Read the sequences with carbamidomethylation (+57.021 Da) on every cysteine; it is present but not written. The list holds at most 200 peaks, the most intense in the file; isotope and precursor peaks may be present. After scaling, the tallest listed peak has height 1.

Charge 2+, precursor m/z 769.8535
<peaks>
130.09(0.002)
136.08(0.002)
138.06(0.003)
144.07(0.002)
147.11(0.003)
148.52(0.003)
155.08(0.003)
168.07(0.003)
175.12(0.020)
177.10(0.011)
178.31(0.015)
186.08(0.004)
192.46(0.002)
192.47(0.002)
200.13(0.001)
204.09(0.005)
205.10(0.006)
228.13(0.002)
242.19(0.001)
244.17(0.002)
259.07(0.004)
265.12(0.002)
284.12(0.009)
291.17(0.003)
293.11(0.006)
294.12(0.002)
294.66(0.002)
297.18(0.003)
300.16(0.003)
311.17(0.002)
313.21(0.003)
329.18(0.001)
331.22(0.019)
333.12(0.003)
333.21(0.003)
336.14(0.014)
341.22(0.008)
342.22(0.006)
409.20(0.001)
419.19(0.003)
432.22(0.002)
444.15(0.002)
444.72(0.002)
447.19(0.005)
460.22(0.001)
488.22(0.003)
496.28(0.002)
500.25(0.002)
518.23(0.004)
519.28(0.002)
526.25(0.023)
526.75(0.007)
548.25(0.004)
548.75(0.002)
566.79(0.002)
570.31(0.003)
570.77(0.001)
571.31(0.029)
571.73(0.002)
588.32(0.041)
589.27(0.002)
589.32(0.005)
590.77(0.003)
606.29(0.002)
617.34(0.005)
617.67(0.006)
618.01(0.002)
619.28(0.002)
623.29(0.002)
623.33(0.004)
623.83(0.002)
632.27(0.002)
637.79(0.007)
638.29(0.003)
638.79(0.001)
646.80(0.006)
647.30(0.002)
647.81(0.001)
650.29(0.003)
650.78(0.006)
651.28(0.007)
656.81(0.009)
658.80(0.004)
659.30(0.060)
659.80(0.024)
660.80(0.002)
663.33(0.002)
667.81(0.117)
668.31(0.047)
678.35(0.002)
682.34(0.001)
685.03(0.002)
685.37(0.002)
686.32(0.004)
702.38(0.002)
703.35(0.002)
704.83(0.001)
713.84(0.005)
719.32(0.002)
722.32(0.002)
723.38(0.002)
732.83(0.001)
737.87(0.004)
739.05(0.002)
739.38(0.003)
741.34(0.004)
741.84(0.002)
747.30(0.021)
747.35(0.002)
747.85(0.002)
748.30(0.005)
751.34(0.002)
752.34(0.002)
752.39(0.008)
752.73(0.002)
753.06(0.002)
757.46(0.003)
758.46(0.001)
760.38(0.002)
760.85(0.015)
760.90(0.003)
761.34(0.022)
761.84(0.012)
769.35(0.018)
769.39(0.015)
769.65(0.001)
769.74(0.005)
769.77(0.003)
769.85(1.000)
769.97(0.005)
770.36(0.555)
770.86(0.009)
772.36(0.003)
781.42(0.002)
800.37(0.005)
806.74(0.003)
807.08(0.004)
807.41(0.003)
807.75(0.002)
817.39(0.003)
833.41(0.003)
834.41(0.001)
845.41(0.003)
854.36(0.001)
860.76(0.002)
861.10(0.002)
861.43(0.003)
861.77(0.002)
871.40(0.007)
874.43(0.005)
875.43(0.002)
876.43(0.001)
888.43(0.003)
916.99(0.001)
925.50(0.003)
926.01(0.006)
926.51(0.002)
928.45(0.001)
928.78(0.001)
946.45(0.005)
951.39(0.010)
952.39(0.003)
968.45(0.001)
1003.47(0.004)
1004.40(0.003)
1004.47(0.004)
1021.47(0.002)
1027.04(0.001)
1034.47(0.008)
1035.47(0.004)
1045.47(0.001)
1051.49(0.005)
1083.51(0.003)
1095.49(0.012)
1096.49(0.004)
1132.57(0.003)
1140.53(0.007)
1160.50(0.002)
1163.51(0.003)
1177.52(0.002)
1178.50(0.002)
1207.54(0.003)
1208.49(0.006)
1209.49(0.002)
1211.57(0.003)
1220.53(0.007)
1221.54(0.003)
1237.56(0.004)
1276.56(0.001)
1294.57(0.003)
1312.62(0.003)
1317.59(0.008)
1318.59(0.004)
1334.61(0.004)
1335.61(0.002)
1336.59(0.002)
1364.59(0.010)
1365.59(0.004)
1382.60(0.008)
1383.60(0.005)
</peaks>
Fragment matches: 136.08 [imm. Y], 155.08 [internal PG], 175.12 [y1], 177.10 [a2], 205.10 [b2], 265.12 [internal EY-CO], 284.12 [internal PGE], 293.11 [internal EY], 294.12 [internal EY 13C], 313.21 [y2-H2O], 331.22 [y2], 409.20 [y6^2], 444.72 [y7^2], 447.19 [internal PGEY], 460.22 [a5], 488.22 [b5], 518.23 [internal PGEYA], 526.25 [y8^2], 526.75 [y8^2 13C], 570.31 [y4-H2O], 588.32 [y4], 589.32 [y4 13C], 590.77 [y9^2], 619.28 [y10^2], 623.29 [a6], 632.27 [internal PGEYAN], 651.28 [b6], 658.80 [y11-H2O^2], 659.30 [y11-NH3^2], 659.80 [y11-NH3^2 13C], 667.81 [y11^2], 668.31 [y11^2 13C], 686.32 [y5-NH3], 703.35 [y5], 722.32 [b7], 732.83 [y12-NH3^2], 741.34 [y12^2], 741.84 [y12^2 13C], 760.85 [prec-H2O^2], 761.34 [prec-NH3^2], 761.84 [prec-NH3^2 13C], 769.85 [prec^2], 770.36 [prec^2 13C], 770.86 [prec^2 13C2], 800.37 [y6-NH3], 817.39 [y6], 871.40 [y7-NH3], 888.43 [y7], 951.39 [b9], 952.39 [b9 13C], 1034.47 [y8-NH3], 1035.47 [y8-NH3 13C], 1051.49 [y8], 1163.51 [y9-NH3], 1208.49 [b11], 1209.49 [b11 13C], 1220.53 [y10-NH3], 1221.54 [y10-NH3 13C], 1237.56 [y10], 1317.59 [y11-NH3], 1318.59 [y11-NH3 13C], 1334.61 [y11], 1335.61 [y11 13C], 1336.59 [a12], 1364.59 [b12], 1365.59 [b12 13C]
Candidate: GFPGEYANDQERR
Conf.: high
Mods: none; Chemical formula: C65H95N21O23; Calculated monoisotopic mass: 1537.6910 Da; Share of listed intensity explained: 82%; Cleavages seen: 11 of 12; Protein: Mannan-binding lectin serine protease 2 (MASP2, O00187); Residues: 34-46; Neutral mass: 1537.692 Da; Peptide ends: one end was not made by the enzyme

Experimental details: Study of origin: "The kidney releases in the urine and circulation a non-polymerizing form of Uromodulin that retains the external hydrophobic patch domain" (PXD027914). The sample analysed here came from Homo sapiens. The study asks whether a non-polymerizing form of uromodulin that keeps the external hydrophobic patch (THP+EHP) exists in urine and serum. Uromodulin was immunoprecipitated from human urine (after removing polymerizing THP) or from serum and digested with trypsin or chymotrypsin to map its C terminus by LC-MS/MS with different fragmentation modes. Experimental condition: method: Orbitrap Fusion Lumos, trypsin digest, EThcD. Digest: trypsin. Spectra were acquired by HCD fragmentation.